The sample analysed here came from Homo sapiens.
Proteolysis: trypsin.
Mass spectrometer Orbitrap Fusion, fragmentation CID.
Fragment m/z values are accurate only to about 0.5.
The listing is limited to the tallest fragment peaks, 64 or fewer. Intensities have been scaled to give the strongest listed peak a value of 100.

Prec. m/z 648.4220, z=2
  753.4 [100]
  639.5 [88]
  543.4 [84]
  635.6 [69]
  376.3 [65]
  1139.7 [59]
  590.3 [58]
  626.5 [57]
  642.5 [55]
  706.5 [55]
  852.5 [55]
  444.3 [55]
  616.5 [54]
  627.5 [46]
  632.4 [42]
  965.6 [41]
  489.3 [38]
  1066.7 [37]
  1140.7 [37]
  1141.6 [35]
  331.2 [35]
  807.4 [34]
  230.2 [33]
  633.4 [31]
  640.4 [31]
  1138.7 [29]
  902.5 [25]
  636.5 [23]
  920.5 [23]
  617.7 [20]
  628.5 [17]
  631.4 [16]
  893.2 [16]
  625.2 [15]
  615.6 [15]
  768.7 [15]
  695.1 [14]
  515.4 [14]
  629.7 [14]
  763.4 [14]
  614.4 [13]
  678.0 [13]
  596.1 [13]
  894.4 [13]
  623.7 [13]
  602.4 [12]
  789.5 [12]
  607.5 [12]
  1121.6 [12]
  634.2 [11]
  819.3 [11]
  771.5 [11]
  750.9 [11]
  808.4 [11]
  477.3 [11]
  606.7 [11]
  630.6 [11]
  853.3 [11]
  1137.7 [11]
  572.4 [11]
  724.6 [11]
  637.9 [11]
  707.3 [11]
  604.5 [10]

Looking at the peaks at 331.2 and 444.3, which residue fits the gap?
With a residue mass of 113.1, leucine or isoleucine (L/I) matches the gap of 113.1.

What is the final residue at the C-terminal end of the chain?
Lysine, written K.

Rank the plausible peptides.
[+229.1629]-TLVYTIK[+229.1629]
Confidence: 0.99

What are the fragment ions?
m/z 331.2: b1
m/z 376.3: y1
m/z 444.3: b2
m/z 489.3: y2
m/z 515.4: a3
m/z 543.4: b3
m/z 572.4: y3-H2O
m/z 590.3: y3
m/z 639.5: prec-H2O 2+
m/z 706.5: b4
m/z 707.3: b4 isotope
m/z 753.4: y4
m/z 807.4: b5
m/z 808.4: b5 isotope
m/z 852.5: y5
m/z 853.3: y5 isotope
m/z 902.5: b6-H2O
m/z 920.5: b6
m/z 965.6: y6